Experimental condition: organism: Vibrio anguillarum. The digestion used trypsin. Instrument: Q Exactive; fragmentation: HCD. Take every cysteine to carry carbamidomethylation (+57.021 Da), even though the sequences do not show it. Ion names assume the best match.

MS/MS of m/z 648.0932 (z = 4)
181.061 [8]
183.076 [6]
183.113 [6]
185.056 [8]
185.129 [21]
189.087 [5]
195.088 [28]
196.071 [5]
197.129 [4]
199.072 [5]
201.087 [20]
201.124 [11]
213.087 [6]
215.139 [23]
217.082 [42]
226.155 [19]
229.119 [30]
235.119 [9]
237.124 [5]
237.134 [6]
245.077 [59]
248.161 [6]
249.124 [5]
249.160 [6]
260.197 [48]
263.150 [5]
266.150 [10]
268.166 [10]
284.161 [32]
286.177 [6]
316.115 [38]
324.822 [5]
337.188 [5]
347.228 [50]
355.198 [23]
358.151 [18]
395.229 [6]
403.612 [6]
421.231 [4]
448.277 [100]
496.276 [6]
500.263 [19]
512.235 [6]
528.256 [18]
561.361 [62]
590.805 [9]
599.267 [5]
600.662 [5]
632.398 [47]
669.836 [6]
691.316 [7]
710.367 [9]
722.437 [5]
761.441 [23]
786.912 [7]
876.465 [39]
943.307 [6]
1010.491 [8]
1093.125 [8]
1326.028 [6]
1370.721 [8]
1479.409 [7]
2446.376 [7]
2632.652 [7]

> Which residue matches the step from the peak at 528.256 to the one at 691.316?
The residue matching the gap of 163.060 is tyrosine (Y), residue mass 163.063.

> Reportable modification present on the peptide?
None to report.

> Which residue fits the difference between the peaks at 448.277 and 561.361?
Measured gap 113.084 versus residue mass 113.084: a match to leucine or isoleucine (L/I).

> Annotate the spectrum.
260.197 is y2, 347.228 is y3, 448.277 is y4, 561.361 is y5, 632.398 is y6, 761.441 is y7, 876.465 is y8, 600.662 is y16+++, 528.256 is b5, 691.316 is b6, 590.805 is b10++, 710.367 is b13-H2O++, 500.263 is a5, 183.076 is internal-EA-H2O, 183.113 is internal-SI-H2O, 185.129 is internal-AI, 189.087 is internal-TS, 195.088 is internal-GH, 197.129 is internal-IT-H2O, 201.087 is internal-EA, 201.124 is internal-SI, 215.139 is internal-IT, 217.082 is internal-DE-CO, 229.119 is internal-LD, 235.119 is internal-PH, 237.134 is internal-HV, 245.077 is internal-DE, 268.166 is internal-AIT-H2O, 286.177 is internal-AIT, 316.115 is internal-DEA, 358.151 is internal-YGH

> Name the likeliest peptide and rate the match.
GLYGHYVRPHVGTYLDEAITSIK (prob. 99%)

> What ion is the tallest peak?
m/z: 448.277 | Ion: y4 | Description: the last 4 residues (TSIK), charge 1+

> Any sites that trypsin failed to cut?
No site was missed.